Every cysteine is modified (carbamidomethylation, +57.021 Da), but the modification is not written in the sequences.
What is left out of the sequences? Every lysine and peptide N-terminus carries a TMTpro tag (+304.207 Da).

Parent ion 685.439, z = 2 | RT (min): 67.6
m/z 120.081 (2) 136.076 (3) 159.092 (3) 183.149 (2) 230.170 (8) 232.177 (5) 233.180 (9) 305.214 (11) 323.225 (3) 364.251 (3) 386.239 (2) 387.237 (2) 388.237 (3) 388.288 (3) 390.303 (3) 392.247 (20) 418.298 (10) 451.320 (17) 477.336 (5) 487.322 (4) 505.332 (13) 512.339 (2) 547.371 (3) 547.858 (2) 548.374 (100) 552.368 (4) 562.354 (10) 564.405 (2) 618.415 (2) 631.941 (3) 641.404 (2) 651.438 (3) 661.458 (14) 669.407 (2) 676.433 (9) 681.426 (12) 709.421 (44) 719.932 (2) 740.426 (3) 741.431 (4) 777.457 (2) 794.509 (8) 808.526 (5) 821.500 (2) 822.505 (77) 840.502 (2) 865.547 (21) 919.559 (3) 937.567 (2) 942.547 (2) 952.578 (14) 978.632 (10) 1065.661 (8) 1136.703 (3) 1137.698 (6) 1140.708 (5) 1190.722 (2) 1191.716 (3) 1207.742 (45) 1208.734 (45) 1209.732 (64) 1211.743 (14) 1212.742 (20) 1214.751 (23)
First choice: SIGFLPK, 0.99
Modifications: only the fixed ones | Chemical formula: C53[13C]14H110N10[15N]4O15 | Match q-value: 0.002 | From protein: General transcription factor 3C polypeptide 1 (Gtf3c1, Q8K284) | Taxon: Mus musculus | Observed mass: 1368.863 Da
Annotation:
m/z 120.081 (2)(immonium F) 136.076 (3)(?) 159.092 (3)(?) 183.149 (2)(?) 230.170 (8)(?) 232.177 (5)(?) 233.180 (9)(?) 305.214 (11)(cleaved tag) 323.225 (3)(?) 364.251 (3)(a1) 386.239 (2)(?) 387.237 (2)(?) 388.237 (3)(?) 388.288 (3)(?) 390.303 (3)(?) 392.247 (20)(b1) 418.298 (10)(?) 451.320 (17)(y1) 477.336 (5)(a2) 487.322 (4)(b2-H2O) 505.332 (13)(b2) 512.339 (2)(?) 547.371 (3)(?) 547.858 (2)(?) 548.374 (100)(y2) 552.368 (4)(?) 562.354 (10)(b3) 564.405 (2)(?) 618.415 (2)(?) 631.941 (3)(?) 641.404 (2)(?) 651.438 (3)(?) 661.458 (14)(y3) 669.407 (2)(?) 676.433 (9)(precursor-H2O++) 681.426 (12)(a4) 709.421 (44)(b4) 719.932 (2)(?) 740.426 (3)(?) 741.431 (4)(?) 777.457 (2)(?) 794.509 (8)(a5) 808.526 (5)(y4) 821.500 (2)(?) 822.505 (77)(b5) 840.502 (2)(?) 865.547 (21)(y5) 919.559 (3)(b6) 937.567 (2)(?) 942.547 (2)(?) 952.578 (14)(?) 978.632 (10)(y6) 1065.661 (8)(?) 1136.703 (3)(?) 1137.698 (6)(?) 1140.708 (5)(?) 1190.722 (2)(?) 1191.716 (3)(?) 1207.742 (45)(?) 1208.734 (45)(?) 1209.732 (64)(?) 1211.743 (14)(?) 1212.742 (20)(?) 1214.751 (23)(?)

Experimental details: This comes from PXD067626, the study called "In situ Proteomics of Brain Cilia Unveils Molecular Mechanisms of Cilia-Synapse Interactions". Taxon: Mus musculus. Sample details: extract: streptavidin-enriched biotinylated proteins; fraction: fraction 11. Proteolytic enzyme: trypsin. Fragmentation mode: HCD.